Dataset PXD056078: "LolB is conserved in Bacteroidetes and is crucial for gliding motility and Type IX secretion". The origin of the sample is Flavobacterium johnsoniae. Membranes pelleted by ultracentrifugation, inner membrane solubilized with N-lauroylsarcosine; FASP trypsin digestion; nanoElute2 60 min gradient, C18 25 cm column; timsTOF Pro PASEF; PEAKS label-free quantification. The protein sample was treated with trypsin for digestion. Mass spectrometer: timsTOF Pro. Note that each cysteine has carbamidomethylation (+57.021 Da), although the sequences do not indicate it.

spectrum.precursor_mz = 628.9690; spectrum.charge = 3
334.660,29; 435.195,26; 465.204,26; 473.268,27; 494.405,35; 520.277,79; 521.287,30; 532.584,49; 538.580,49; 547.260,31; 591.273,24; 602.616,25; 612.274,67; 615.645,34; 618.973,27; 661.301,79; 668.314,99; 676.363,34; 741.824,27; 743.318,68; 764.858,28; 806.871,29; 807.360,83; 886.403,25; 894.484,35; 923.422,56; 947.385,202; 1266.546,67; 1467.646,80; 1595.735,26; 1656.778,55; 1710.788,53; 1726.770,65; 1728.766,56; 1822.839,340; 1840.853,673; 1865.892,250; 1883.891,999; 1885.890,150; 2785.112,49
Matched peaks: -
Call: unassigned
Precursor neutral mass: 1883.885 Da